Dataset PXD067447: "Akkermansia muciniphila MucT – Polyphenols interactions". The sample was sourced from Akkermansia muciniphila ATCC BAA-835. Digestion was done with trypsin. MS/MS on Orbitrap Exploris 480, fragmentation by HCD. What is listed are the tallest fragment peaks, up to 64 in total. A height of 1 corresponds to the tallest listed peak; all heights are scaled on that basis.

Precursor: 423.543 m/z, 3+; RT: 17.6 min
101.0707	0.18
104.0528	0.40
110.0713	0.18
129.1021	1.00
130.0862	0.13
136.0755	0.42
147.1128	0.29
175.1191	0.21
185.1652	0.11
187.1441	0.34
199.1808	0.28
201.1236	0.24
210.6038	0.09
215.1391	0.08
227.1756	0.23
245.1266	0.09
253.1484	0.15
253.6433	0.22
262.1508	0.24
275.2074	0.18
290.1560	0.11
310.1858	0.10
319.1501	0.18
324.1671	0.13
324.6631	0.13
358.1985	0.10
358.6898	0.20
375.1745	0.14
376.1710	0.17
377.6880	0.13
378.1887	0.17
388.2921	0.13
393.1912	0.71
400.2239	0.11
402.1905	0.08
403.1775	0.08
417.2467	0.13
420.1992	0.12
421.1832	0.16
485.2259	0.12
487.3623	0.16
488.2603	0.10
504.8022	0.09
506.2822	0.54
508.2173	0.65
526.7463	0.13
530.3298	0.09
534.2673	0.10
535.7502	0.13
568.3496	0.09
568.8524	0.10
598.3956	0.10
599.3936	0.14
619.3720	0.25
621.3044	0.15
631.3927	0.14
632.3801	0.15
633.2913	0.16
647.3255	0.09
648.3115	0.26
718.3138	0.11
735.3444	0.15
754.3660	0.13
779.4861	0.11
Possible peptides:
#1 (pyro)-QAHTLNIDMSR (confidence 90%)
Modified residues: cyclisation to pyroglutamate on the N-terminus | Bonds covered: 7 of 10 | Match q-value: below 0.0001 | Order taken from the database: Q1-T4
Matched peaks:
101.0707	0.18 (imm(Q))
104.0528	0.40 (imm(M))
110.0713	0.18 (imm(H))
129.1021	1.00 (?)
130.0862	0.13 (?)
136.0755	0.42 (?)
147.1128	0.29 (?)
175.1191	0.21 (y1)
185.1652	0.11 (?)
187.1441	0.34 (?)
199.1808	0.28 (?)
201.1236	0.24 (?)
210.6038	0.09 (?)
215.1391	0.08 (?)
227.1756	0.23 (?)
245.1266	0.09 (y2-NH3)
253.1484	0.15 (?)
253.6433	0.22 (?)
262.1508	0.24 (y2)
275.2074	0.18 (?)
290.1560	0.11 (?)
310.1858	0.10 (?)
319.1501	0.18 (?)
324.1671	0.13 (?)
324.6631	0.13 (b6^2+)
358.1985	0.10 (?)
358.6898	0.20 (?)
375.1745	0.14 (?)
376.1710	0.17 (?)
377.6880	0.13 (?)
378.1887	0.17 (?)
388.2921	0.13 (?)
393.1912	0.71 (y3)
400.2239	0.11 (?)
402.1905	0.08 (?)
403.1775	0.08 (b4-H2O)
417.2467	0.13 (?)
420.1992	0.12 (?)
421.1832	0.16 (b4)
485.2259	0.12 (?)
487.3623	0.16 (?)
488.2603	0.10 (?)
504.8022	0.09 (?)
506.2822	0.54 (?)
508.2173	0.65 (y4)
526.7463	0.13 (?)
530.3298	0.09 (?)
534.2673	0.10 (b5)
535.7502	0.13 (?)
568.3496	0.09 (?)
568.8524	0.10 (?)
598.3956	0.10 (?)
599.3936	0.14 (?)
619.3720	0.25 (?)
621.3044	0.15 (y5)
631.3927	0.14 (?)
632.3801	0.15 (?)
633.2913	0.16 (?)
647.3255	0.09 (?)
648.3115	0.26 (b6)
718.3138	0.11 (y6-NH3)
735.3444	0.15 (y6)
754.3660	0.13 (?)
779.4861	0.11 (?)